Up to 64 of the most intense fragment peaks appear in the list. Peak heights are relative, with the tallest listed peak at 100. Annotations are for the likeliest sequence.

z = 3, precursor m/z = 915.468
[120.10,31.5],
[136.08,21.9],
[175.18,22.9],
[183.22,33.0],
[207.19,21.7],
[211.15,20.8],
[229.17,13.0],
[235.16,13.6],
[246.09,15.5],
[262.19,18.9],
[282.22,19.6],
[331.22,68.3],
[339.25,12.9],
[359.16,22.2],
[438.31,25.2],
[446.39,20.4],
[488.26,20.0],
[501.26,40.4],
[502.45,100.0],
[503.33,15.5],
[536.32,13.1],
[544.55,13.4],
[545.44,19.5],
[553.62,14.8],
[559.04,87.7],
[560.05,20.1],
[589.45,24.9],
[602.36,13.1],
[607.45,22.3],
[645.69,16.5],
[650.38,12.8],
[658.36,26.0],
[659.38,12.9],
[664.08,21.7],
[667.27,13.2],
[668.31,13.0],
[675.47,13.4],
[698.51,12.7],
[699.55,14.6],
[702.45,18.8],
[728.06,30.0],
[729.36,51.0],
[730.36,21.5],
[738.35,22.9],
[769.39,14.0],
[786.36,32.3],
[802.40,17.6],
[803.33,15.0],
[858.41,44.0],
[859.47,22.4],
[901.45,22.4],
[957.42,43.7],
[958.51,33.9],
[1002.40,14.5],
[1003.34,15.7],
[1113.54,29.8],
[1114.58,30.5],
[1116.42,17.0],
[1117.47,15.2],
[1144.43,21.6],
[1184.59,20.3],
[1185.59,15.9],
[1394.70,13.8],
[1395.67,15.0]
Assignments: 175.18 [y_1], 331.22 [y_3], 446.39 [y_4], 559.04 [y_5], 658.36 [y_6], 729.36 [y_7], 858.41 [y_8], 957.42 [y_9], 1113.54 [y_11], 1184.59 [y_12], 1394.70 [y_14], 786.36 [y_22+++], 235.16 [b_2], 901.45 [b_8], 207.19 [a_2], 120.10 [immonium F], 136.08 [immonium Y], 560.05 [y_5 isotope], 659.38 [y_6 isotope], 730.36 [y_7 isotope], 859.47 [y_8 isotope], 958.51 [y_9 isotope], 1185.59 [y_12 isotope], 1395.67 [y_14 isotope]
Leading candidate: FSPGYM[Oxidation]AMAHQLPIAGVVEAVIDGVR
Assignment confidence: 0.65
Other candidates: FSPGYMAM[Oxidation]AHQLPIAGVVEAVIDGVR - 0.30
The peaks do not settle the modification site.

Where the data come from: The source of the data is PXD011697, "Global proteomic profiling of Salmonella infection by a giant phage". The biological material was derived from Salmonella phage SPN3US. Sample details: material: cells; medium: M9CA medium with glucose. Protein digestion was performed with trypsin. The data come from Orbitrap Fusion Lumos. Low-resolution MS/MS; allow 0.5 m/z on fragment masses.